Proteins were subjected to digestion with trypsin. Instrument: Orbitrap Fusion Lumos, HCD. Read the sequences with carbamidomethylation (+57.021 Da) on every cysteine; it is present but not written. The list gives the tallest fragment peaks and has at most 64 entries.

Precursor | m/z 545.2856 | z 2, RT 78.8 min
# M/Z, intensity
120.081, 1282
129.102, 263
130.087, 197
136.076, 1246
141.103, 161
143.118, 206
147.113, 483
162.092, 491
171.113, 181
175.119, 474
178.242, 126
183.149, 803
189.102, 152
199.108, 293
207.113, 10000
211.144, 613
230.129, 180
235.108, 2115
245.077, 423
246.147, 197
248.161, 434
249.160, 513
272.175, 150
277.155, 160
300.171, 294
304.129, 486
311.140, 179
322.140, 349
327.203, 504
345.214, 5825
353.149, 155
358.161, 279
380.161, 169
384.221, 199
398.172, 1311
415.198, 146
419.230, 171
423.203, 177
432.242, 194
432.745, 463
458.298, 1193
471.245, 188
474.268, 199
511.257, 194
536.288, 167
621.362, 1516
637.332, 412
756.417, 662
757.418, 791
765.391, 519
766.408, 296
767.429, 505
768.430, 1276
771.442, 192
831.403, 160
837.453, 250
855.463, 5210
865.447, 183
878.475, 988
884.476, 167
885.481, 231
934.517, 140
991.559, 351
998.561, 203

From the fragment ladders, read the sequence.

Neutral mass 1088.557 Da (precursor m/z 545.2856, 2+).

y series | from C-terminus | start H2O + H+ (19.018):
y1 147.113: +128.095 = K
y2 248.161: +101.048 = T
y3 345.214: +97.053 = P
y4 458.298: +113.084 = L/I
y5 621.362: +163.064 = Y
y6 768.430: +147.068 = F
y7 855.463: +87.033 = S
Spacing between the final y ion and MH+: 234.10 = a gap consistent with A + Y, or F + S, or H + P

In the b series, reading runs from the N-terminus and begins at a proton (1.007):
b2 235.108: +234.101 = a gap consistent with A + Y, or F + S, or H + P
b3 322.140: +87.032 = S

Putting the steps together: (234.101 Da)SFYLPTK. This is not a full sequence. Each L may be isoleucine.

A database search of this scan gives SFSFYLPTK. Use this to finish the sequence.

- SF: calculated 234.100, observed 234.101
The peptide's calculated mass is 1088.554 Da.

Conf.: 99%
What each peak is: {"207.11": "a2", "345.21": "y3", "855.46": "y7", "235.11": "b2", "621.36": "y5", "398.17": "internal-SFY", "120.08": "imm(F)", "768.43": "y6", "136.08": "imm(Y)", "458.30": "y4", "183.15": "internal-LP-CO", "211.14": "internal-LP", "249.16": "internal-YL-CO", "327.20": "y3-H2O", "304.13": "b3-H2O", "147.11": "y1", "248.16": "y2", "322.14": "b3", "199.11": "internal-PT", "129.10": "y1-H2O", "837.45": "y7-H2O", "130.09": "y1-NH3", "511.26": "internal-SFYL", "171.11": "internal-PT-CO", "311.14": "internal-FY", "419.23": "y7-H2O 2+", "380.16": "internal-SFY-H2O", "277.16": "internal-YL"}